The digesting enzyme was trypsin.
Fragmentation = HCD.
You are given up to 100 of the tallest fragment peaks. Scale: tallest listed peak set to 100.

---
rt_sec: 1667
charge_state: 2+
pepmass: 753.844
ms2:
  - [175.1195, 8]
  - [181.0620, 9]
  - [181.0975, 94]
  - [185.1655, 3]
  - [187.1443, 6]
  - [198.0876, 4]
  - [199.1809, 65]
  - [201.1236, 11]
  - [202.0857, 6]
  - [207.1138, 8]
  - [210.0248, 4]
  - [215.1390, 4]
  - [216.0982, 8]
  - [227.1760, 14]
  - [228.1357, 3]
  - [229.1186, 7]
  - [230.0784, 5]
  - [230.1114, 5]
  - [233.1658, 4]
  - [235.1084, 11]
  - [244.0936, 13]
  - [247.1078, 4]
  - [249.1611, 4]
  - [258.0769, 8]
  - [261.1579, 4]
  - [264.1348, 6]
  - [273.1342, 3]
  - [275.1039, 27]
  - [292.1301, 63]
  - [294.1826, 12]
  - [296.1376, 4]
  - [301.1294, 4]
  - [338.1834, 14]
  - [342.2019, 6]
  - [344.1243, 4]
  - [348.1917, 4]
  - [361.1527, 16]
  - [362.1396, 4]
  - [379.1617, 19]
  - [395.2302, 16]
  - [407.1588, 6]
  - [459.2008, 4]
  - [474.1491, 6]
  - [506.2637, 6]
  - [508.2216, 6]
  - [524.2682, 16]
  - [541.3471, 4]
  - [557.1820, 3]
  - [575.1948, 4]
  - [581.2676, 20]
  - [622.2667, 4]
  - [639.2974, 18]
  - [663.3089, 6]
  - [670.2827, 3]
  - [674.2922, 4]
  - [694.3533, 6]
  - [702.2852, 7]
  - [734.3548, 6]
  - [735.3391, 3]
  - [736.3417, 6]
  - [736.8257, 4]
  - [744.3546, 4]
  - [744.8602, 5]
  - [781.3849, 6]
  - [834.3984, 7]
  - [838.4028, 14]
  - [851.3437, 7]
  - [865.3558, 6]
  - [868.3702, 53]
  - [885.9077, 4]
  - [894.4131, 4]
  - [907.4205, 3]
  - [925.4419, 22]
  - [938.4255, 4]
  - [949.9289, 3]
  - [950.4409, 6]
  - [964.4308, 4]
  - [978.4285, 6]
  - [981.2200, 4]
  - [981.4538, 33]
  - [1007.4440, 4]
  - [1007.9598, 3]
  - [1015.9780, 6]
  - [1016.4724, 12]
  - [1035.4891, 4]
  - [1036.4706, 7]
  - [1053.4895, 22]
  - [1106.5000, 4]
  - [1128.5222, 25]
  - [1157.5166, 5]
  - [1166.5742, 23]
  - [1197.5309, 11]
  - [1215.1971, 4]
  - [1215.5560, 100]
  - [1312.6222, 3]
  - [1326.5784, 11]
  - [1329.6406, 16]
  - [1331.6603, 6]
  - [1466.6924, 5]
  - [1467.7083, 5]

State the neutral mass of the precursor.
The m/z less the proton mass (1.00728), all multiplied by 2, is 1505.673 Da.

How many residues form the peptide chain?
The peptide is 12 residues long.

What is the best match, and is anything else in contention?
YQSFINDDETFK
Match probability: 0.99

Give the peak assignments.
198.0876  internal QS-H2O
207.1138  internal SF-CO
216.0982  internal QS
228.1357  internal IN
230.0784  internal ND
233.1658  internal FI-CO
235.1084  internal SF
261.1579  internal FI
264.1348  a2
275.1039  b2-NH3
292.1301  b2
294.1826  y2
348.1917  internal SFI
361.1527  b3-H2O
362.1396  b3-NH3
379.1617  b3
395.2302  y3
474.1491  internal NDDE
506.2637  y4-H2O
508.2216  b4-H2O
524.2682  y4
622.2667  y5-NH3
639.2974  y5
663.3089  y11-H2O++
735.3391  b6-H2O
964.4308  y8-NH3
981.4538  y8
1128.5222  y9
1197.5309  y10-H2O
1215.5560  y10
1326.5784  y11-NH3
Probably mixed in: LIDQYGTHYLQSGSLGGEYR (3+, m/z 753.04): y1 175.1195, b2 227.1760, y2 338.1834, b3 342.2019, y5 581.2676, y6 694.3533, y7 781.3849, y8 838.4028, y9 925.4419, y11 1166.5742, y12 1329.6406